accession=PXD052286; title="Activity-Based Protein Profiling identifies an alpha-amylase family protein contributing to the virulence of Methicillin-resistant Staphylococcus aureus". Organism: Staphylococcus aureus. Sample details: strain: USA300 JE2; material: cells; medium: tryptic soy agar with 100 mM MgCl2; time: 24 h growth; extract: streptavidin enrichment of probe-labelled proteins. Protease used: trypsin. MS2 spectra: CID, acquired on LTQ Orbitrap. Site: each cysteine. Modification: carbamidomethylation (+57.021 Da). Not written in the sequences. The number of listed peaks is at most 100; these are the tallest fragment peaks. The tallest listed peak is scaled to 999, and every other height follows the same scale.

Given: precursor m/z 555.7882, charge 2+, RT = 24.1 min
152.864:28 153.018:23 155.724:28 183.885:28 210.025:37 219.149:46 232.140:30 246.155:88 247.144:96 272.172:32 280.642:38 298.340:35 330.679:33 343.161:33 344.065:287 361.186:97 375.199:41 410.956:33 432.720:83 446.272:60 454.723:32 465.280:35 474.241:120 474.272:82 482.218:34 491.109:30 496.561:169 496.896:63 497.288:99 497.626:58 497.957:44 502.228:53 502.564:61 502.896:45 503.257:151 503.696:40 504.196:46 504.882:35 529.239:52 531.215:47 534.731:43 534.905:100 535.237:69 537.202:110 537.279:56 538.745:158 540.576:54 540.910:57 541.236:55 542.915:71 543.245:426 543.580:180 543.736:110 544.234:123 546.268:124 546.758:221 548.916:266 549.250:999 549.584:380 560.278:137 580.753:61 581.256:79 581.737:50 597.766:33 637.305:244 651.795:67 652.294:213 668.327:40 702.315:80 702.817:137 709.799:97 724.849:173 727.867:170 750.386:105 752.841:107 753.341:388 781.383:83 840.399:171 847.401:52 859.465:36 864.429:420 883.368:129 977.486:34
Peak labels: 232.140 -> y2, 474.241 -> y4, 637.305 -> y5, 750.386 -> y6, 864.429 -> y7, 432.720 -> y7++, 247.144 -> b2, 361.186 -> b3, 474.272 -> b4, 847.401 -> y7-NH3, 219.149 -> a2, 446.272 -> a4
Match: FVNLYNQGR
Assignment confidence: highly likely
Close rivals: -
Mods: none | Molecular formula: C50H75N15O14 | Calculated monoisotopic mass: 1109.5618 Da | Explained intensity: 16% | Cleavages seen: 5 of 8 | Neutral mass: 1109.562 Da | Order not shown by the fragments: F1-V2, N6-Q7, G8-R9